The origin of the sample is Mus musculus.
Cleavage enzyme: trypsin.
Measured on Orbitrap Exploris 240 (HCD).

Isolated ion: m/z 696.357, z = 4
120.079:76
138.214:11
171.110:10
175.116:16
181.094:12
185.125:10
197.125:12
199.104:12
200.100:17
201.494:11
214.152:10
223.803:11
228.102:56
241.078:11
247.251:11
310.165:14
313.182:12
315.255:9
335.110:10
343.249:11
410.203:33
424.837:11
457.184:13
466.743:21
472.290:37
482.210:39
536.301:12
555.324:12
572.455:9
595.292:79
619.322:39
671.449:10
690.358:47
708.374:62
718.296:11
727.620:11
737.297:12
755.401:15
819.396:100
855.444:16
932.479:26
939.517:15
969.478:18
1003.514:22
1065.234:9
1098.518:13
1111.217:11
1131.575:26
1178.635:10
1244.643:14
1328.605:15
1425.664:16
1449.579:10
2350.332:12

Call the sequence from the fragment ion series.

For the precursor at m/z 696.357 in charge state 4+, the neutral mass is 2781.399 Da.

From a start of water plus a proton (19.018), the y ions read from the C-terminal end:
y1 175.116: +156.098 = R
y3 482.210: +307.094 = tentatively C(+57.02) + F, order unknown
y4 595.292: +113.082 = L/I
y5 708.374: +113.082 = L/I
y6 855.444: +147.070 = F
y7 969.478: +114.034 = N
y8 1098.518: +129.040 = E
y10 1328.605: +230.087 = tentatively E + T, order unknown
y11 1425.664: +97.059 = P
Interval from the last y ion to the full peptide (MH+): 1356.74 = a gap that this step does not resolve

b series, reading in from the N-terminus, initial value a proton (1.007):
b1 343.249: +342.242 = L/I with the terminal +229.16
b2 472.290: +129.041 = E
b3 619.322: +147.032 = M(+15.99)
b4 690.358: +71.036 = A
b5 819.396: +129.038 = E
b6 932.479: +113.083 = L/I
b7 1003.514: +71.035 = A
b8 1131.575: +128.061 = Q

Across the two ladders, b 1131.575 to the complement of y 1425.664: 226.17 = a gap consistent with L/I + L/I

These steps get as far as [+229.1629]-LEM[+15.9949]AELAQ[gap 226.17]P[gap 230.087]ENFLL[gap 307.094]R, leaving the gaps open. Any L could be I.

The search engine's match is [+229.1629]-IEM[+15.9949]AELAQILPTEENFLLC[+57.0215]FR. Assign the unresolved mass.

The gap of 226.17 is IL, calculated 226.168.
The gap of 230.087 is TE, calculated 230.090.
The gap of 307.094 is C[+57.0215]F, calculated 307.099.
Total: 2781.428 Da calculated, 2781.399 Da from the precursor.

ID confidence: very high
Annotation: 819.40 = b5, 595.29 = y4, 120.08 = immonium F, 708.37 = y5, 690.36 = b4, 619.32 = b3, 482.21 = y3, 472.29 = b2, 1131.58 = b8, 932.48 = b6, 1003.51 = b7, 969.48 = y7, 200.10 = int. AQ, 1425.66 = y11, 855.44 = y6, 175.12 = y1, 939.52 = b7-CH4SO, 755.40 = b5-CH4SO, 1328.61 = y10, 1098.52 = y8, 457.18 = int. PTEE, 555.32 = b3-CH4SO, 199.10 = int. PT, 181.09 = int. PT-H2O, 313.18 = int. LAQ, 343.25 = b1, 718.30 = int. PTEENF, 171.11 = int. PT-CO, 185.13 = int. LA, 315.26 = a1